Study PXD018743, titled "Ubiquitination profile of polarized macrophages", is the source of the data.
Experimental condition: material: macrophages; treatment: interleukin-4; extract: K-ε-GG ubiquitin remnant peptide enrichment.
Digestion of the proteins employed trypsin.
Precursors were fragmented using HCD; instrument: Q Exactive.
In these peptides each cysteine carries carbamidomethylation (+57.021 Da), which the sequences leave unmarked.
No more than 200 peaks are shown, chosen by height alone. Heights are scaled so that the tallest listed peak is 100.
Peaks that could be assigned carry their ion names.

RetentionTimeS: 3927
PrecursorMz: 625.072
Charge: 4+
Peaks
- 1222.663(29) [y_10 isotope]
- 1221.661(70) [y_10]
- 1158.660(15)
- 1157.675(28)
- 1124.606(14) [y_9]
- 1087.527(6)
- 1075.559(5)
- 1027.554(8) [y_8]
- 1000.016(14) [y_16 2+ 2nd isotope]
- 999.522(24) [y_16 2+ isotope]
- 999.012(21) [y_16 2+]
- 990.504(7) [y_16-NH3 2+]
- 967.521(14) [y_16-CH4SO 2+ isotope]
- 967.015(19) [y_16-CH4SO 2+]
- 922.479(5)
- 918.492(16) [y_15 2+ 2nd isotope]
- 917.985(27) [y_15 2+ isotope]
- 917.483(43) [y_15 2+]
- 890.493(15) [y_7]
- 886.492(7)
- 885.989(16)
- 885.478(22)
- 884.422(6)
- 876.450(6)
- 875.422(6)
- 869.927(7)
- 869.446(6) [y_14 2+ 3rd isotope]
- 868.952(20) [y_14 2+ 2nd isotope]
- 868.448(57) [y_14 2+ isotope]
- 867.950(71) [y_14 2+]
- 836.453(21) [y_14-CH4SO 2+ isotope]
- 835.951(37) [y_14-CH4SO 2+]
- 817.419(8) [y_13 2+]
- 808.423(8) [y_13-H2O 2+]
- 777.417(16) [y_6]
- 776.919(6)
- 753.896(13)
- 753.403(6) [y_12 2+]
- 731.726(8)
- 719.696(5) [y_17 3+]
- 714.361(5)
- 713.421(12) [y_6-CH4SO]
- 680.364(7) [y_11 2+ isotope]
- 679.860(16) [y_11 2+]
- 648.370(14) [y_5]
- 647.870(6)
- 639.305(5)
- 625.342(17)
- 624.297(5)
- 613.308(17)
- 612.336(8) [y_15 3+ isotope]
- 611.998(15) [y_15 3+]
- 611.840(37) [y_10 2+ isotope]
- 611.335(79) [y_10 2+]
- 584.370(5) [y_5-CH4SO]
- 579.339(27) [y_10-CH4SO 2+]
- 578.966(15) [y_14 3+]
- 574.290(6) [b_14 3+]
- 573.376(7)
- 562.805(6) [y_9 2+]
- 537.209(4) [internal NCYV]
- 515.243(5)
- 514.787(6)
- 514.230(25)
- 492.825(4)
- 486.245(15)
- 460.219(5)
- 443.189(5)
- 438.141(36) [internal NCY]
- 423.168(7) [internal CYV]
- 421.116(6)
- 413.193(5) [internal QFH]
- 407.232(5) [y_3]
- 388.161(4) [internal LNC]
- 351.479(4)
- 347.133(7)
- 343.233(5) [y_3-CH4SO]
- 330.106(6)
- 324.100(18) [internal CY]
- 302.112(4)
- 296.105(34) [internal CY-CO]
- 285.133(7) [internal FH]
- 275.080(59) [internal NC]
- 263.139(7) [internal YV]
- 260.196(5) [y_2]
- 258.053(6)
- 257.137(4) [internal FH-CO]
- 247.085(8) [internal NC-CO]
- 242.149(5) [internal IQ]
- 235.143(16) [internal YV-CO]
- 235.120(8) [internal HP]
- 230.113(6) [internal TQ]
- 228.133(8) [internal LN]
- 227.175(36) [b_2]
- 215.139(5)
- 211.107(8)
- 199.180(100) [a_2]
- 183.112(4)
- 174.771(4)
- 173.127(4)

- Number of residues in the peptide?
  The peptide has 20 residues.

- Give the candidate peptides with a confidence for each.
  ILNCYVTQFHPPHIEIQM[Oxidation]LK
Estimated probability: 99%
Not ruled out: -

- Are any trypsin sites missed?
  No.